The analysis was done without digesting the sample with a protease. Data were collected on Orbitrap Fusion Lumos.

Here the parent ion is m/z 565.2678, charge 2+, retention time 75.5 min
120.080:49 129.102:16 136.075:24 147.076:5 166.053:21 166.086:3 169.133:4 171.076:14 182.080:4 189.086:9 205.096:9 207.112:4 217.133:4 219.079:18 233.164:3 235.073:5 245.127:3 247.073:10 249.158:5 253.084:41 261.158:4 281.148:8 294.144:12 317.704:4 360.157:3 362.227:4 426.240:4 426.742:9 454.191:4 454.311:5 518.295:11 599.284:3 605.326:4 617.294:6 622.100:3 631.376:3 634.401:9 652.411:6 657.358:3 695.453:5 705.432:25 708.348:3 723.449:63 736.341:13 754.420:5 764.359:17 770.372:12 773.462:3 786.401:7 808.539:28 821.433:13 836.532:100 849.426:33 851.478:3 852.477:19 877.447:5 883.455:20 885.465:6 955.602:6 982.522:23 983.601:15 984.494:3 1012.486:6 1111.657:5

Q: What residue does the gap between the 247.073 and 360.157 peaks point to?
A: Measured gap 113.084 versus residue mass 113.084: a match to leucine or isoleucine (L/I).

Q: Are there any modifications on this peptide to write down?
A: Yes. The peptide carries the following: oxidation on M9.

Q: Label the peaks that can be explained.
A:
imm(F)	120.08
y1	166.05
y2-CH4SO	189.09
a2	219.08
y2-H2O	235.07
b2	247.07
y2	253.08
b3	360.16
internal-IKEF	518.30
b5-H2O	599.28
b5	617.29
b6	764.36
y6	770.37
b7	877.45
y7	883.46

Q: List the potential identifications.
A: DMIKEFISM(ox) [0.99]

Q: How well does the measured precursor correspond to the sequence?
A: The error is +1.4 ppm relative to the theoretical m/z of 565.2670.